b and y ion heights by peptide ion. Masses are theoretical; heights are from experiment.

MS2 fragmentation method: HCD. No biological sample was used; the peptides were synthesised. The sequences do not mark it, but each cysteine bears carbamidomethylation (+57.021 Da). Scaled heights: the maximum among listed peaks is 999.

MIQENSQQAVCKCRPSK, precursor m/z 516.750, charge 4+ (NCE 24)
147.113 19 y1+
245.132 250 b2+
373.190 77 b3+
468.231 38 y7++
483.575 58 y12+++
502.233 38 b4+
517.765 135 y8++
521.589 77 y13+++
553.284 307 y9++
564.603 173 y14+++
607.289 999 y15+++
616.276 58 b5+
617.313 442 y10++
639.962 38 b16+++
644.984 346 y16+++
681.342 96 y11++
703.308 38 b6+
724.858 58 y12++
781.880 96 y13++
846.401 96 y14++

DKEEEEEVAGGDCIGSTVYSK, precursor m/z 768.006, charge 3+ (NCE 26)
147.113 88 y1+
234.145 140 y2+
397.208 193 y3+
445.175 53 b7++
496.277 70 y4+
502.214 35 b4+
507.750 53 y9++
530.227 35 b9++
597.324 70 y5+
622.285 35 y12++
631.257 70 b5+
657.803 105 y13++
684.356 140 y6+
707.338 35 y14++
724.778 35 b13++
741.378 999 y7+
760.300 105 b6+
854.462 245 y8+
889.342 245 b7+
988.411 315 b8+
1014.492 105 y9+
1059.448 193 b9+
1116.469 35 b10+
1129.519 53 y10+
1173.491 35 b11+
1186.541 70 y11+
1243.562 228 y12+
1288.518 88 b12+
1314.599 70 y13+
1448.548 53 b13+

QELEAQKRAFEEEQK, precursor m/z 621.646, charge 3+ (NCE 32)
147.113 389 y1+
258.108 305 b2+
275.171 305 y2+
371.193 83 b3+
404.214 83 y3+
518.757 111 y8++
533.257 111 y4+
582.804 139 y9++
646.833 194 y10++
662.299 55 y5+
682.352 833 y11++
730.362 111 b12++
746.873 721 y12++
794.884 305 b13++
803.415 999 y13++
809.368 55 y6+
858.913 111 b14++
867.936 194 y14++
880.405 55 y7+

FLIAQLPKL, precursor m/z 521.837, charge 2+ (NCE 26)
260.197 50 y2+
261.160 879 b2+
357.250 390 y3+
374.244 130 b3+
391.760 110 y7++
445.281 40 b4+
448.302 30 y8++
470.334 100 y4+
573.340 40 b5+
598.392 130 y5+
669.429 509 y6+
686.424 40 b6+
782.513 999 y7+
895.598 80 y8+

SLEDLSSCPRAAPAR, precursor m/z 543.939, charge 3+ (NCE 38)
175.119 460 y1+
201.123 769 b2+
330.166 30 b3+
343.209 90 y3+
369.722 130 y7++
414.246 60 y4+
445.193 60 b4+
449.737 70 y8++
485.283 110 y5+
493.253 220 y9++
536.769 739 y10++
593.311 889 y11++
650.825 659 y12++
715.346 999 y13++

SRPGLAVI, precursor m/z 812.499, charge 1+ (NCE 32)
244.140 679 b2+
398.215 86 b4+
511.299 99 b5+
569.366 999 y6+
582.336 160 b6+
681.404 308 b7+